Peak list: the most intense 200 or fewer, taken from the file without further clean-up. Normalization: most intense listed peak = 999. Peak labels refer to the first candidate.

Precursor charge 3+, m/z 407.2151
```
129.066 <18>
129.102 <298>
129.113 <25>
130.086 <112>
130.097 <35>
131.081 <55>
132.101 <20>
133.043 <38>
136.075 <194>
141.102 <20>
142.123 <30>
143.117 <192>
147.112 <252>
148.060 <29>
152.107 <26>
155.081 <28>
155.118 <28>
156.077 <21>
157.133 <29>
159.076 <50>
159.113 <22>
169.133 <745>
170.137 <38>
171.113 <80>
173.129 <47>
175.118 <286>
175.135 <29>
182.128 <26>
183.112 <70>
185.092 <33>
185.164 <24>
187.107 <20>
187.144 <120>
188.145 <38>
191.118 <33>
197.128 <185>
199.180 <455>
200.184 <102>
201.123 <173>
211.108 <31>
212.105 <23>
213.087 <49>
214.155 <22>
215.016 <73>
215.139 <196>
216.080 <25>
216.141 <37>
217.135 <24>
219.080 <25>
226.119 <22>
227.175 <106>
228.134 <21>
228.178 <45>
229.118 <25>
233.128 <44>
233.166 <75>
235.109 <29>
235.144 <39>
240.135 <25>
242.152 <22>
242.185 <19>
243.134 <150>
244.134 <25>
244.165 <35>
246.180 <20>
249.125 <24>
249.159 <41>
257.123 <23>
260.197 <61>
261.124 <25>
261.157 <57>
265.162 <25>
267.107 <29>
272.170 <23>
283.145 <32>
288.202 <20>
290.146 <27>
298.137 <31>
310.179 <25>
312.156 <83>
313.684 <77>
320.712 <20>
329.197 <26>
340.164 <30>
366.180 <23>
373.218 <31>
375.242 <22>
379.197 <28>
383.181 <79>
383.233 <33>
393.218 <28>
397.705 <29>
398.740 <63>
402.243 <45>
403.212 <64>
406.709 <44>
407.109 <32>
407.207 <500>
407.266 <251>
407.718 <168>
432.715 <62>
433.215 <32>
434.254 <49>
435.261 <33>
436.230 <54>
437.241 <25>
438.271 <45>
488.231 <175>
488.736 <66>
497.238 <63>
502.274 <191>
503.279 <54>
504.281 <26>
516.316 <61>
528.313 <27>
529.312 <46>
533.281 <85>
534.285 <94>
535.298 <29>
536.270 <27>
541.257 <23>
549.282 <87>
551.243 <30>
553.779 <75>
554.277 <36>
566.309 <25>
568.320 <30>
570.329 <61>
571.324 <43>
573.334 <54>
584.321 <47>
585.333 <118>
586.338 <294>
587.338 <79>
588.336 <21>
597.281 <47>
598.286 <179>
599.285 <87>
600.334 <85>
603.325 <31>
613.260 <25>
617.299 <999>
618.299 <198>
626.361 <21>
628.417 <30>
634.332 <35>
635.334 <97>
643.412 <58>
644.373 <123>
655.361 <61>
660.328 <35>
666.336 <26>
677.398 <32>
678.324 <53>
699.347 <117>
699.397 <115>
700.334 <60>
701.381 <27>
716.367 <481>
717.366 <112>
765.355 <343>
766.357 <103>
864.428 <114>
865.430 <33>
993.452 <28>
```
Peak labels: a2 at 199.18 | y6 at 765.36 | y1 at 175.12 | y8-H2O²⁺ at 488.23 | y7 at 864.43 | b2 at 227.18 | y6 M+1 at 766.36 | a2 M+1 at 200.18 | y4 at 549.28 | y6²⁺ at 383.18 | y9²⁺ at 553.78 | y8-H2O²⁺ M+1 at 488.74 | y8²⁺ at 497.24 | y7²⁺ at 432.72 | y5 at 678.32 | y3 at 434.25 | y9²⁺ M+1 at 554.28 | y7 M+1 at 865.43 | y7²⁺ M+1 at 433.22 | R immonium at 129.11
Rank 1: ILEVSEDMKR (prob. 0.99)
Molecular formula: C51H90N14O18S | Monoisotopic mass: 1218.6278 Da | Precursor mass error: -3.6 ppm | Matched intensity: 18% | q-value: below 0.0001 | Taxon: Cricetulus griseus | Observed mass: 1218.623 Da | Residues the ladder does not order: M8-K9

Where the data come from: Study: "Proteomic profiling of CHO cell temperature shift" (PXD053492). The sample analysed here came from Cricetulus griseus. Cells were lysed in RIPA buffer with sonication, then digested with trypsin by semi-automated SP3. Peptides were separated by nano C18 reversed-phase LC with a 150 min gradient and analysed by Orbitrap DDA (top 20 HCD) in positive mode. Conditions of this sample: strain: CHO-K1 (monoclonal antibody producing); material: cells; medium: SFM-II; treatment: 37 °C (no shift). Digestion of the proteins employed trypsin. MS instrument: Orbitrap Eclipse | fragmentation: HCD.